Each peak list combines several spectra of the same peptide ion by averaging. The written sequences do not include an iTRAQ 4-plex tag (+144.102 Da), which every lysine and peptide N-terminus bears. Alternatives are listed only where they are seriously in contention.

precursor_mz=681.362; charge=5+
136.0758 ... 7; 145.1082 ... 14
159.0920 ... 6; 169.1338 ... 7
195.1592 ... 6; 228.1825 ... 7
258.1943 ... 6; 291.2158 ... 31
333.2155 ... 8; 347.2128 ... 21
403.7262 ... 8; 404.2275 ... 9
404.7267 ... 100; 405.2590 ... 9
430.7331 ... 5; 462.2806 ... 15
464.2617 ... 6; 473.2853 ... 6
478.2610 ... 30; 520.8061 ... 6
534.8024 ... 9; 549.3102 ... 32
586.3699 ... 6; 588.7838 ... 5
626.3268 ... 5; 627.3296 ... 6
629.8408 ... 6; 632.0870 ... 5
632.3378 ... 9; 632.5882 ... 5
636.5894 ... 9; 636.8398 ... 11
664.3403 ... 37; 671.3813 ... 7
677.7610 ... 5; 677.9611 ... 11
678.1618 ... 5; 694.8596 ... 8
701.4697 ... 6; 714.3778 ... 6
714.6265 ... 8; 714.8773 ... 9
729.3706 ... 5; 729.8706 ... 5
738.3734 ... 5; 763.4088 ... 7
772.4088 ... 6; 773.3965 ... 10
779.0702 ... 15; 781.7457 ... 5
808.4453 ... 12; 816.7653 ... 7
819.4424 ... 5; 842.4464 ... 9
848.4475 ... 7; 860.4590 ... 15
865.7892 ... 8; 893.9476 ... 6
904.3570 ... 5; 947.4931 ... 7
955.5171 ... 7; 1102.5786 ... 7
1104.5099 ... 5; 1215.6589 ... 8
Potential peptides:
#1 KFEDFLGSMENNRDKVLSPVDSGNK (high, 99%)
Theoretical neutral mass: 3401.7737 Da | Intensity explained: 63% | Cleavages seen: 13 of 24 | Order taken from the database: K1-E3, G7-V16
Fragment assignments: b_4²⁺ (404.7267), y_5 (664.3403), y_4 (549.3102), y_1 (291.2158), b_5²⁺ (478.2610), b_3²⁺ (347.2128), y_19³⁺ (779.0702), y_3 (462.2806), y_7 (860.4590), cleaved tag (145.1082), b_4 (808.4453), precursor-NH3⁵⁺ (677.9611), y_7-H2O (842.4464), y_2 (405.2590), b_6²⁺ (534.8024), y_21³⁺ (865.7892), y_8 (947.4931), b_18³⁺ (848.4475), y_20³⁺ (816.7653), y_6 (763.4088), b_5 (955.5171), precursor-NH3⁵⁺ iso1 (678.1618), b_17³⁺ (819.4424), b_16³⁺ (781.7457), y_7²⁺ (430.7331), precursor-H2O⁵⁺ (677.7610)

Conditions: The sample was sourced from Plasmodium falciparum. Spectra were acquired by HCD fragmentation.